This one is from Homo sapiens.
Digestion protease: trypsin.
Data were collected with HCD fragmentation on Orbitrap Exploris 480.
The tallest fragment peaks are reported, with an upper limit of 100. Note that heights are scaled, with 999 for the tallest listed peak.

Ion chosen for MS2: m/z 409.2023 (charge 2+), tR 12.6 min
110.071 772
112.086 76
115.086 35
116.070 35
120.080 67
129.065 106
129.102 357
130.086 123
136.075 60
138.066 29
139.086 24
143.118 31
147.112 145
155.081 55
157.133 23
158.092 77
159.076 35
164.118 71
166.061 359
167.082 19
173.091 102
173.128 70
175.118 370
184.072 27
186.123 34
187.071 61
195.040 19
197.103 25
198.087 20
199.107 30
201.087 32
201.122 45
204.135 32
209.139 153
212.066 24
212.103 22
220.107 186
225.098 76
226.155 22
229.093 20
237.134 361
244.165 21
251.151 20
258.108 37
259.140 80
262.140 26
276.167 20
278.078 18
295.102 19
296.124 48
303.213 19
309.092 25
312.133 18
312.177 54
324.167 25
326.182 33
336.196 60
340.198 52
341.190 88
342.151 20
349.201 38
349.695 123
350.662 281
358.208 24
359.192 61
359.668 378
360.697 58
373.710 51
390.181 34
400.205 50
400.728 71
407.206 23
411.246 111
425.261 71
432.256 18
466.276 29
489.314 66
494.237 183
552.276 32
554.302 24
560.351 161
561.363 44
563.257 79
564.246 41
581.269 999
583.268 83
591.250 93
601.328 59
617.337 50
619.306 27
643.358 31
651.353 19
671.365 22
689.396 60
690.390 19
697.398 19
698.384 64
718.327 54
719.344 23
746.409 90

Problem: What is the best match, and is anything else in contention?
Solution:
1) VHSSMTR - 99%

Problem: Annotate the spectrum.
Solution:
110.071,imm. H
112.086,imm. R-NH3
158.092,y1-NH3
175.118,y1
197.103,internal HS-CO
209.139,a2
225.098,internal HS
237.134,b2
259.140,y2-NH3
276.167,y2
324.167,b3
350.662,y6-H2O(2+)
359.668,y6(2+)
390.181,y3-NH3
407.206,y3
494.237,y4
563.257,y5-H2O
564.246,y5-NH3
581.269,y5
718.327,y6

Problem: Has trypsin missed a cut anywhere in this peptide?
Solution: Zero.

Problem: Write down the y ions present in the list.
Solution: y1, y2, y3, y4, y5 and y6.